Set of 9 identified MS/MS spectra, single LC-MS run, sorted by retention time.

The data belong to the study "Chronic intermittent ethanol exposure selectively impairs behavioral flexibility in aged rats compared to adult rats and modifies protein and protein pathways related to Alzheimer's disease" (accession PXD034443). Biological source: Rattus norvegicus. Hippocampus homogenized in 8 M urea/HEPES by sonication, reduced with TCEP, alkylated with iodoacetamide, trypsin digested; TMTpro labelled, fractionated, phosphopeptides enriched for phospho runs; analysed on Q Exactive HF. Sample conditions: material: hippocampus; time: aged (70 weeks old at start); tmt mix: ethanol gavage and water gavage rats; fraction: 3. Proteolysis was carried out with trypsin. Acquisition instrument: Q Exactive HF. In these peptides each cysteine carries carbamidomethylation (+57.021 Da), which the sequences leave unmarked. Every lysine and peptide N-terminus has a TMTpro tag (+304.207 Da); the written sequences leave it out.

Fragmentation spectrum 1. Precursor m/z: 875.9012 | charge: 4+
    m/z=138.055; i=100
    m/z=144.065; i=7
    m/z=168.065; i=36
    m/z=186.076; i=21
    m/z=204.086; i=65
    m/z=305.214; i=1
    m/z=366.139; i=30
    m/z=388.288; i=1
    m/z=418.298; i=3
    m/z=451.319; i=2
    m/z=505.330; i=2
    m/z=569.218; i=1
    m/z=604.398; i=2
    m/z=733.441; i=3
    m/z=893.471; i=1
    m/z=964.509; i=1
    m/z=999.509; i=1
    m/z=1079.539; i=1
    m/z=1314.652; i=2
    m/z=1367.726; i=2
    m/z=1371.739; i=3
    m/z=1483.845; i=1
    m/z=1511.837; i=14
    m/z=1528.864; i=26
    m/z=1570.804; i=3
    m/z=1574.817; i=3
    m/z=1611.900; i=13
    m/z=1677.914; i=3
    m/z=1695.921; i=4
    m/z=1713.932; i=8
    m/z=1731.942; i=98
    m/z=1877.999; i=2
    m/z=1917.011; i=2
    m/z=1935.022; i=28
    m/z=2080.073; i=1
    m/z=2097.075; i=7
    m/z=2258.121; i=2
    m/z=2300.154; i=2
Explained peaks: 451.319 -> y1; 418.298 -> b1; 505.330 -> b2; 604.398 -> b3; 733.441 -> b4; 893.471 -> b5; 964.509 -> b6; 138.055 -> HexNAc fragment; 144.065 -> HexNAc fragment; 168.065 -> HexNAc-2H2O; 186.076 -> HexNAc-H2O; 204.086 -> HexNAc; 366.139 -> HexHexNAc; 1528.864 -> Y0; 1731.942 -> Y1; 1877.999 -> Y1+Fuc; 1935.022 -> Y2; 2097.075 -> Y3; 305.214 -> whole tag
First choice: LSVECAN[Glycan:HexNAc5Hex5Fuc1]K [90%]
Modified residues: an N-glycan of composition HexNAc5Hex5Fuc1 on N7; Error: -0.2 ppm; Intensity explained: 87%; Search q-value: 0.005

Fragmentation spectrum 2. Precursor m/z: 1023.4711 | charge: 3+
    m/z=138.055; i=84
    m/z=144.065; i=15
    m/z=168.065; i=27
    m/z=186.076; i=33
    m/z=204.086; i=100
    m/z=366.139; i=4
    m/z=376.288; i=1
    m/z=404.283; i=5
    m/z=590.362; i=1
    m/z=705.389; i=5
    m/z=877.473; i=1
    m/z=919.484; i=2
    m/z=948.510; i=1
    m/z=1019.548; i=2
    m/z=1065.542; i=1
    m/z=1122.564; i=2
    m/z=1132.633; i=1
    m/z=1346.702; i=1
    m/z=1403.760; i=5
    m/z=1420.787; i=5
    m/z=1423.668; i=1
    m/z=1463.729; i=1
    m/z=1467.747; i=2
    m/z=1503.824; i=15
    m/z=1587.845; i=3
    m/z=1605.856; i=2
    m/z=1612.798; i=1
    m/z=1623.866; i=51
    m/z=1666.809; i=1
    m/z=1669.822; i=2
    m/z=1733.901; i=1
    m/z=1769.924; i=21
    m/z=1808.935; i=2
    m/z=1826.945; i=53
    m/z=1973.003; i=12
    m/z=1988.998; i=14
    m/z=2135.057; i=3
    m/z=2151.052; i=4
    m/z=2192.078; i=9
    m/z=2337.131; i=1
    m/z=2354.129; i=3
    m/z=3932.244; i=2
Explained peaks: 404.283 -> b1; 590.362 -> b2; 705.389 -> b3; 877.473 -> b5; 948.510 -> b6; 1019.548 -> b7; 1132.633 -> b8; 376.288 -> a1; 138.055 -> HexNAc fragment; 144.065 -> HexNAc fragment; 168.065 -> HexNAc-2H2O; 186.076 -> HexNAc-H2O; 204.086 -> HexNAc; 366.139 -> HexHexNAc; 1420.787 -> Y0; 1623.866 -> Y1; 1769.924 -> Y1+Fuc; 1826.945 -> Y2; 1973.003 -> Y2+Fuc; 1988.998 -> Y3; 2151.052 -> Y4
First choice: VWDTAAALN[Glycan:HexNAc5Hex3Fuc1]R [90%]
Modified residues: an N-glycan of composition HexNAc5Hex3Fuc1 on N9; Error: -0.4 ppm; Intensity explained: 88%; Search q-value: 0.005

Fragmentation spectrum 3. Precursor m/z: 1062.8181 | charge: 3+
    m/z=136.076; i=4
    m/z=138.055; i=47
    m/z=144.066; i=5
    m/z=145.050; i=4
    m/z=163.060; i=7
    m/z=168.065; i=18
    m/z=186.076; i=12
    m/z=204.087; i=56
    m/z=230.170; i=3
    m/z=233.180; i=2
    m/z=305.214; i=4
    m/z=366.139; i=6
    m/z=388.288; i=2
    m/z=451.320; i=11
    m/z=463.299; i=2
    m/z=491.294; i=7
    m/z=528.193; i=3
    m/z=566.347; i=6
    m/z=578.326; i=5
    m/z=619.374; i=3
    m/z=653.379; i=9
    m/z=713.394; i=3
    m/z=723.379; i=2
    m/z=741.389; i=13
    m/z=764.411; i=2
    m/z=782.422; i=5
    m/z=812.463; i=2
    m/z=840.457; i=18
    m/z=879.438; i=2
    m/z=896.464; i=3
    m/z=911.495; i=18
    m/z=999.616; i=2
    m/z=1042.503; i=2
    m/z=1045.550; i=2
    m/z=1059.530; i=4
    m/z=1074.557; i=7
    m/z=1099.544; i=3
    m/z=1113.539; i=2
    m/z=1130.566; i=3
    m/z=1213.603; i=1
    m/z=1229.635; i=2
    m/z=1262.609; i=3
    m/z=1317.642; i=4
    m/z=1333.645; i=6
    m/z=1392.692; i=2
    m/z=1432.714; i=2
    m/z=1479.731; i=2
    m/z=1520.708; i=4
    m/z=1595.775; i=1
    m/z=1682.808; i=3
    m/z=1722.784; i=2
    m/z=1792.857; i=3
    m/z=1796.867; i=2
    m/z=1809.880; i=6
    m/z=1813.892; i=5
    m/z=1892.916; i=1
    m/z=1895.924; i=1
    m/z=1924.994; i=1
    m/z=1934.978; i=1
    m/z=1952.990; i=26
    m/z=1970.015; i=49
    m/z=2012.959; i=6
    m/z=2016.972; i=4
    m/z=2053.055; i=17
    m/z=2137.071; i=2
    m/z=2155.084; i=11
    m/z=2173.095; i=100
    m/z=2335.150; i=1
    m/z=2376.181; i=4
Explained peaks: 451.320 -> y1; 566.347 -> y2; 653.379 -> y3; 782.422 -> y4; 896.464 -> y5; 1059.530 -> y6; 1130.566 -> y7; 1229.635 -> y8; 1392.692 -> y9; 1479.731 -> y10; 491.294 -> b1; 578.326 -> b2; 741.389 -> b3; 840.457 -> b4; 911.495 -> b5; 1074.557 -> b6; 1317.642 -> b8; 764.411 -> y4-H2O; 879.438 -> y5-NH3; 1042.503 -> y6-NH3; 1113.539 -> y7-NH3; 723.379 -> b3-H2O; 463.299 -> a1; 713.394 -> a3; 812.463 -> a4; 138.055 -> HexNAc fragment; 144.066 -> HexNAc fragment; 168.065 -> HexNAc-2H2O; 186.076 -> HexNAc-H2O; 204.087 -> HexNAc; 366.139 -> HexHexNAc; 528.193 -> Hex2HexNAc; 1970.015 -> Y0; 2173.095 -> Y1; 2376.181 -> Y2; 136.076 -> immonium Y; 305.214 -> whole tag
First choice: WSYVAYN[Glycan:HexNAc2Hex5]ESDK [90%]
Modified residues: an N-glycan of composition HexNAc2Hex5 on N7; Error: +0.6 ppm; Intensity explained: 76%; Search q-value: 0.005

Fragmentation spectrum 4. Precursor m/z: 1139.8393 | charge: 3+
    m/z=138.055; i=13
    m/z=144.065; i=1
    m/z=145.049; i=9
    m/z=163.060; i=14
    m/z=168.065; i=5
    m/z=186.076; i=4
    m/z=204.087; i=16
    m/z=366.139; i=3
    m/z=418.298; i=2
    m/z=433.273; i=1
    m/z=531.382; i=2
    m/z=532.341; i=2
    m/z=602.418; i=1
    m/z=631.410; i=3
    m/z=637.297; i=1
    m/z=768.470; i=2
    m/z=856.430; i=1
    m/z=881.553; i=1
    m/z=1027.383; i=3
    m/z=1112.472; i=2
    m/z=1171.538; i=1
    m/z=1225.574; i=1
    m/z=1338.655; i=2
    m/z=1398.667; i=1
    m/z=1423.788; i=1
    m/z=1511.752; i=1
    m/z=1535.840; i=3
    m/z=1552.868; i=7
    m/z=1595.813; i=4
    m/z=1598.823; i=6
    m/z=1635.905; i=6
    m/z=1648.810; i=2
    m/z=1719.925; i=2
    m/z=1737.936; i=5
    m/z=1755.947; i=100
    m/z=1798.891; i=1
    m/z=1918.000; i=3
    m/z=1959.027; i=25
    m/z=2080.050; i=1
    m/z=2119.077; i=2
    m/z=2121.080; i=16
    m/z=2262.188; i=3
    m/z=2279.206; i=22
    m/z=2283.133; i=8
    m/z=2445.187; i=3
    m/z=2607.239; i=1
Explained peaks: 637.297 -> y5; 418.298 -> b1; 531.382 -> b2; 602.418 -> b3; 138.055 -> HexNAc fragment; 144.065 -> HexNAc fragment; 168.065 -> HexNAc-2H2O; 186.076 -> HexNAc-H2O; 204.087 -> HexNAc; 366.139 -> HexHexNAc; 1552.868 -> Y0; 1755.947 -> Y1; 1959.027 -> Y2; 2121.080 -> Y3; 2283.133 -> Y4; 2445.187 -> Y5
First choice: LIASN[Glycan:HexNAc2Hex9]ITETMR [90%]
Modified residues: an N-glycan of composition HexNAc2Hex9 on N5; Error: +0.1 ppm; Intensity explained: 66%; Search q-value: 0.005

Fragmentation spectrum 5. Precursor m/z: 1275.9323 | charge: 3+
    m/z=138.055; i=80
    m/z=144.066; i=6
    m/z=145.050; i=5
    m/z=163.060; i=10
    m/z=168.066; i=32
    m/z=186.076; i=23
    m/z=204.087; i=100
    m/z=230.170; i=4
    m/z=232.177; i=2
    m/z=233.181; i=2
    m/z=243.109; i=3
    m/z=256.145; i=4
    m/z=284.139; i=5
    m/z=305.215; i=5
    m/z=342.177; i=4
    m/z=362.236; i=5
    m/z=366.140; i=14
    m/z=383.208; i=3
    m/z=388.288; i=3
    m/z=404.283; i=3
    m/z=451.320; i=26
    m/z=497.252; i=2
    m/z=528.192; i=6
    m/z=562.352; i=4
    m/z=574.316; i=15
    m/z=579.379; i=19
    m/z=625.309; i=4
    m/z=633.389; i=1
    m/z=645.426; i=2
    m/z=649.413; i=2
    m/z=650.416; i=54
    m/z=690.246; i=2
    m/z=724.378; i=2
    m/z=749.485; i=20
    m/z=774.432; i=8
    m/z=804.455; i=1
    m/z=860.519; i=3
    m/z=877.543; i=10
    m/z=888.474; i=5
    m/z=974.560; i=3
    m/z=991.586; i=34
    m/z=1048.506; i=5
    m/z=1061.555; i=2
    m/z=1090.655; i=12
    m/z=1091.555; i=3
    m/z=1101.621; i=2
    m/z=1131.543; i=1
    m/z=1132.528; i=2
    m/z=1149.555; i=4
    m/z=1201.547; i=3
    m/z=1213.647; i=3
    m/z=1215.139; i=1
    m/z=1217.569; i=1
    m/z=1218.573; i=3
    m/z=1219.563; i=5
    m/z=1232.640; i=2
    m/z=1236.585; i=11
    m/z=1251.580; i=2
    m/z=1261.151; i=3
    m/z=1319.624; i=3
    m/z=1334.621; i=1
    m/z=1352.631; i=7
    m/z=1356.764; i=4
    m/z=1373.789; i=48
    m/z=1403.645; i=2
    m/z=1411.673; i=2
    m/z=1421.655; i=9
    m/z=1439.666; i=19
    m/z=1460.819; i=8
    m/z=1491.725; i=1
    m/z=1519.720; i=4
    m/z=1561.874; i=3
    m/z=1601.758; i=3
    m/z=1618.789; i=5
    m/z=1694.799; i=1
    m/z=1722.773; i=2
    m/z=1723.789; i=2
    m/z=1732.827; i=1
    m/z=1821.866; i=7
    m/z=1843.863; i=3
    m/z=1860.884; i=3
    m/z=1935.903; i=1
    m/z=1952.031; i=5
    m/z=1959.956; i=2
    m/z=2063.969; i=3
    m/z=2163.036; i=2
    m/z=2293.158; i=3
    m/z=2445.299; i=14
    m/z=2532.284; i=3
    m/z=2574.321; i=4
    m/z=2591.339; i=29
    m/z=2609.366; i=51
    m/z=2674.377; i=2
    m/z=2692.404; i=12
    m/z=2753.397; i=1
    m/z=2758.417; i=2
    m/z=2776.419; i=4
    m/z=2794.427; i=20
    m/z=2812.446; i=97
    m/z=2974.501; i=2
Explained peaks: 451.320 -> y1; 579.379 -> y2; 650.416 -> y3; 749.485 -> y4; 877.543 -> y5; 991.586 -> y6; 1090.655 -> y7; 1373.789 -> y9; 1460.819 -> y10; 1561.874 -> y11; 362.236 -> b1; 574.316 -> b3; 774.432 -> b5; 888.474 -> b6; 1048.506 -> b7; 1149.555 -> b8; 1236.585 -> b9; 1519.720 -> b11; 1618.789 -> b12; 1732.827 -> b13; 1860.884 -> b14; 1959.956 -> b15; 562.352 -> y2-NH3; 633.389 -> y3-NH3; 860.519 -> y5-NH3; 974.560 -> y6-NH3; 1356.764 -> y9-NH3; 1131.543 -> b8-H2O; 1132.528 -> b8-NH3; 1218.573 -> b9-H2O; 1219.563 -> b9-NH3; 1601.758 -> b12-NH3; 1843.863 -> b14-NH3; 1491.725 -> a11; 138.055 -> HexNAc fragment; 144.066 -> HexNAc fragment; 168.066 -> HexNAc-2H2O; 186.076 -> HexNAc-H2O; 204.087 -> HexNAc; 366.140 -> HexHexNAc; 528.192 -> Hex2HexNAc; 2609.366 -> Y0; 2812.446 -> Y1; 243.109 -> internal NQ; 256.145 -> internal PW-CO; 284.139 -> internal PW; 342.177 -> internal VNQ; 383.208 -> internal PWV; 497.252 -> internal PWVN; 625.309 -> internal PWVNQ; 724.378 -> internal PWVNQV; 305.215 -> whole tag
First choice: GPDLSN[Glycan:HexNAc2Hex5]CTSPWVNQVAQK [90%]
Modified residues: an N-glycan of composition HexNAc2Hex5 on N6; Error: -1.1 ppm; Intensity explained: 78%; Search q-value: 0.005

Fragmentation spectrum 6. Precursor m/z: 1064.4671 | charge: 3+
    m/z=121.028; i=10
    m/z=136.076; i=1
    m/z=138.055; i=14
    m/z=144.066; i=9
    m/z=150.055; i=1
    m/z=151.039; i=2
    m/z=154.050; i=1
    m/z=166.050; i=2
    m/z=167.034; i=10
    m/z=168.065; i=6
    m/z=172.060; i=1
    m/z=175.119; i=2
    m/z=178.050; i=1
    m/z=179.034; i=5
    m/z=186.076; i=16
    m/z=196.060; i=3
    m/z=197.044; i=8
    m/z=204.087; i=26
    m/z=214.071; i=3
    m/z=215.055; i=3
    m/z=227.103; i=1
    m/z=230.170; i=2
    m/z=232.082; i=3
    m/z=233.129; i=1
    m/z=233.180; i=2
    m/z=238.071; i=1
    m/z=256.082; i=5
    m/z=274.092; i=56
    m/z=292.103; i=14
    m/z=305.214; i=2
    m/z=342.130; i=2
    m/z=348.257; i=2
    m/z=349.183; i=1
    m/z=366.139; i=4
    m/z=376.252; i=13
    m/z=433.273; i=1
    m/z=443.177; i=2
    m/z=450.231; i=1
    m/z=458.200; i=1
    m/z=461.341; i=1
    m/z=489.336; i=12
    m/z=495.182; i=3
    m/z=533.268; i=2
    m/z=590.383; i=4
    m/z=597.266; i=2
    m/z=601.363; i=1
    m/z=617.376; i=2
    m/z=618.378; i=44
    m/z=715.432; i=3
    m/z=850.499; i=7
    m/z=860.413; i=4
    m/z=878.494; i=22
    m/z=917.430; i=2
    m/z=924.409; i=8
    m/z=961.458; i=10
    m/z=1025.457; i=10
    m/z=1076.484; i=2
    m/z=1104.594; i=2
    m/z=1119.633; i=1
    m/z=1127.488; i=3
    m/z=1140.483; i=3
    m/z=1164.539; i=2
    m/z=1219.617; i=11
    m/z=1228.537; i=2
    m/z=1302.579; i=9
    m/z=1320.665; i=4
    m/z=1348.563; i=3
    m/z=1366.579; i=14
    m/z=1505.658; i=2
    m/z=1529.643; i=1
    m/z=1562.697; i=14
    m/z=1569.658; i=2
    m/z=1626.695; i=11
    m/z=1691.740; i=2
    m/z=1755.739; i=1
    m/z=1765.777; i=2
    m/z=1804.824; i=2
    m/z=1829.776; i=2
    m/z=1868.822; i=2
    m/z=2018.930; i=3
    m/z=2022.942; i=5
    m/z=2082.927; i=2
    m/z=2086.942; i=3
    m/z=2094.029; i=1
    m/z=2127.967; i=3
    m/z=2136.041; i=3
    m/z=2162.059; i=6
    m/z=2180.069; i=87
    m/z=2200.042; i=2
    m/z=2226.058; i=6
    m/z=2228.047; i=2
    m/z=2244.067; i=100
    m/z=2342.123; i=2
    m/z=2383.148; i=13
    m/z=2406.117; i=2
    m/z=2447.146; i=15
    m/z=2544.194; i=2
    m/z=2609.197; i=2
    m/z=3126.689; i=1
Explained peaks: 175.119 -> y1; 349.183 -> y3; 450.231 -> y4; 597.266 -> y5; 924.409 -> y8; 1025.457 -> y9; 1140.483 -> y10; 1366.579 -> y12; 1529.643 -> y13; 1626.695 -> y14; 1755.739 -> y15; 1868.822 -> y16; 376.252 -> b1; 489.336 -> b2; 618.378 -> b3; 715.432 -> b4; 878.494 -> b5; 1104.594 -> b7; 1219.617 -> b8; 1320.665 -> b9; 533.268 -> y5-CH4SO; 860.413 -> y8-CH4SO; 961.458 -> y9-CH4SO; 1076.484 -> y10-CH4SO; 1302.579 -> y12-CH4SO; 1348.563 -> y12-H2O; 1562.697 -> y14-CH4SO; 1691.740 -> y15-CH4SO; 1804.824 -> y16-CH4SO; 348.257 -> a1; 461.341 -> a2; 590.383 -> a3; 850.499 -> a5; 138.055 -> HexNAc fragment; 144.066 -> HexNAc fragment; 168.065 -> HexNAc-2H2O; 186.076 -> HexNAc-H2O; 204.087 -> HexNAc; 274.092 -> NeuAc-H2O; 292.103 -> NeuAc; 366.139 -> HexHexNAc; 2244.067 -> Y0; 2447.146 -> Y1; 227.103 -> internal EP; 342.130 -> internal PED; 443.177 -> internal PEDT; 136.076 -> immonium Y; 305.214 -> whole tag
First choice: ALEPYPEDTPTEM[Oxidation]TSSR with O-linked sugar of composition HexNAc1Hex1NeuAc2 (+947.323 Da); the site is not settled [90%]

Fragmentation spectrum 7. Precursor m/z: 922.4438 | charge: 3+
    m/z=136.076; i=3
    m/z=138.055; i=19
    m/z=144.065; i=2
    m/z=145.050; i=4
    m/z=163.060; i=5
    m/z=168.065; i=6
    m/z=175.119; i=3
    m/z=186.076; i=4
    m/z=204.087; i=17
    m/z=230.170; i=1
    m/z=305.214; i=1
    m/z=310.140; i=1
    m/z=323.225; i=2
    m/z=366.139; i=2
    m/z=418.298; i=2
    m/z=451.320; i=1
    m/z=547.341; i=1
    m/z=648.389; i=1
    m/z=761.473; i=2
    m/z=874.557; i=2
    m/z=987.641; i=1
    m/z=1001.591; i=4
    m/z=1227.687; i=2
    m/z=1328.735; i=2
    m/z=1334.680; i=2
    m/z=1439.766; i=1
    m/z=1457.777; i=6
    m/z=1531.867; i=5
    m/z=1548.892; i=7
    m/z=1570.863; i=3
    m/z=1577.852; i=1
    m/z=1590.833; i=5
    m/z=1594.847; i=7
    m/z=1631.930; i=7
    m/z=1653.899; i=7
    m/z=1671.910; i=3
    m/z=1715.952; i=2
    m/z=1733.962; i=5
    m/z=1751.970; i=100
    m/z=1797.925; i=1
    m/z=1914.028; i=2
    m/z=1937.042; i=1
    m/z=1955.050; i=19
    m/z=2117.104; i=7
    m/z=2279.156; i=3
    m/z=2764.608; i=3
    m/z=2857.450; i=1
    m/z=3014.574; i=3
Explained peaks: 175.119 -> y1; 418.298 -> b1; 547.341 -> b2; 648.389 -> b3; 761.473 -> b4; 874.557 -> b5; 987.641 -> b6; 138.055 -> HexNAc fragment; 144.065 -> HexNAc fragment; 168.065 -> HexNAc-2H2O; 186.076 -> HexNAc-H2O; 204.087 -> HexNAc; 366.139 -> HexHexNAc; 1548.892 -> Y0; 1751.970 -> Y1; 1955.050 -> Y2; 2117.104 -> Y3; 2279.156 -> Y4; 305.214 -> whole tag
First choice: IETILLN[Glycan:HexNAc2Hex5]GTDR [90%]
Modified residues: an N-glycan of composition HexNAc2Hex5 on N7; Error: +0.8 ppm; Intensity explained: 69%; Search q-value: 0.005

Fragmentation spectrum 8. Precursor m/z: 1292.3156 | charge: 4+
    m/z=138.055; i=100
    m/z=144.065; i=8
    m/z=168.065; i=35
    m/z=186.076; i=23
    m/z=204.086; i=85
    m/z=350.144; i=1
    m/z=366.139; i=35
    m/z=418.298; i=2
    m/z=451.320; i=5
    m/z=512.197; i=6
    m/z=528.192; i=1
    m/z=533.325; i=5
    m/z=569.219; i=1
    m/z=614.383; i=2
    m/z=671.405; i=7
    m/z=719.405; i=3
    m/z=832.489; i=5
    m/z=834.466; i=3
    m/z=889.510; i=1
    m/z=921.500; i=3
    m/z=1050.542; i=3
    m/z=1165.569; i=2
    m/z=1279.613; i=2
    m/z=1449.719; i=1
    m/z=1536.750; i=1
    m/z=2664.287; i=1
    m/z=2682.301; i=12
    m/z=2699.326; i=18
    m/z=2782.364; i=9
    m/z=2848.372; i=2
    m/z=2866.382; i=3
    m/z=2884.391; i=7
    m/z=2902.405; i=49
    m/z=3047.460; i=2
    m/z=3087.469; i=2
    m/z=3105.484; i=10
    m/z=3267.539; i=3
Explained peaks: 451.320 -> y1; 614.383 -> y2; 671.405 -> y3; 834.466 -> y4; 921.500 -> y5; 1050.542 -> y6; 1165.569 -> y7; 1279.613 -> y8; 1449.719 -> y10; 1536.750 -> y11; 418.298 -> b1; 533.325 -> b2; 719.405 -> b3; 832.489 -> b4; 889.510 -> b5; 138.055 -> HexNAc fragment; 144.065 -> HexNAc fragment; 168.065 -> HexNAc-2H2O; 186.076 -> HexNAc-H2O; 204.086 -> HexNAc; 366.139 -> HexHexNAc; 512.197 -> HexHexNAcFuc; 528.192 -> Hex2HexNAc; 2699.326 -> Y0; 2902.405 -> Y1; 3105.484 -> Y2; 3267.539 -> Y3
First choice: LDWLGNCSGLNDESYGYK carrying about 2467 Da of N-glycan of unsettled composition [90%]

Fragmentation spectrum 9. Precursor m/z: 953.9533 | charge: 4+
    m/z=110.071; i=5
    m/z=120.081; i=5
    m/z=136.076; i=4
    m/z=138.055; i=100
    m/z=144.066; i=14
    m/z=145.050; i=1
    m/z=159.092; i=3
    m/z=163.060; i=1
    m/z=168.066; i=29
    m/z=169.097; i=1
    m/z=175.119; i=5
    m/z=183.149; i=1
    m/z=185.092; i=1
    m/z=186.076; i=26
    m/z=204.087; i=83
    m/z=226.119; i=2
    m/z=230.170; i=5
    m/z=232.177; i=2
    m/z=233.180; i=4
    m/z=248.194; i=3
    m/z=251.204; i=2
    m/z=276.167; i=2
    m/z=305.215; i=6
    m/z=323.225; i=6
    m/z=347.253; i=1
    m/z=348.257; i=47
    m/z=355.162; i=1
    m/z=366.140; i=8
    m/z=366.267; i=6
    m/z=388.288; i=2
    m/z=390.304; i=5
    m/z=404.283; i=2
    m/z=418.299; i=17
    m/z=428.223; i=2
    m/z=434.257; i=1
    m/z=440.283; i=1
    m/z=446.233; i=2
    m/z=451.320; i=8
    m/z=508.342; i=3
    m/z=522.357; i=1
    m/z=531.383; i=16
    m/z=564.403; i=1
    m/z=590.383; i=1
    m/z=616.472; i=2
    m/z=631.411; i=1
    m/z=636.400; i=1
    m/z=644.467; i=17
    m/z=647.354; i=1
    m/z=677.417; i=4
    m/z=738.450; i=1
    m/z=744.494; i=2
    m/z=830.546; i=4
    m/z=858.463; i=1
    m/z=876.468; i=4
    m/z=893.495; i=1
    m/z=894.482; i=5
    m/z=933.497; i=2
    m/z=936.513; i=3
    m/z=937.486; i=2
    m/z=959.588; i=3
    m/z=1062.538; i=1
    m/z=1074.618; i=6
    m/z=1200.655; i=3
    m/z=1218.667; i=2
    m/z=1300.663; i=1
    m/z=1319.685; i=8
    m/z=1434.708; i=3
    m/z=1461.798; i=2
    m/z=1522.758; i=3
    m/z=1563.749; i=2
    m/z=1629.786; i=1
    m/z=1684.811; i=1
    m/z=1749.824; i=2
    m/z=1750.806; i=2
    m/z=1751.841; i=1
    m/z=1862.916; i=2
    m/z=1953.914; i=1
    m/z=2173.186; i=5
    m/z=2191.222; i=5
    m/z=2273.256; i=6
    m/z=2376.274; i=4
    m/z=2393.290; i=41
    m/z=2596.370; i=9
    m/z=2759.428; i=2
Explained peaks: 175.119 -> y1; 276.167 -> y2; 418.299 -> b1; 531.383 -> b2; 644.467 -> b3; 830.546 -> b4; 959.588 -> b5; 1074.618 -> b6; 1218.667 -> b8; 1200.655 -> b8-H2O; 390.304 -> a1; 616.472 -> a3; 138.055 -> HexNAc fragment; 144.066 -> HexNAc fragment; 168.066 -> HexNAc-2H2O; 186.076 -> HexNAc-H2O; 204.087 -> HexNAc; 366.140 -> HexHexNAc; 2393.290 -> Y1; 2596.370 -> Y2; 159.092 -> immonium W; 305.215 -> whole tag
First choice: ILIWEDGSLEINN[Glycan:HexNAc4Hex5]ITR [90%]
Modified residues: an N-glycan of composition HexNAc4Hex5 on N13; Error: +0.2 ppm; Intensity explained: 66%; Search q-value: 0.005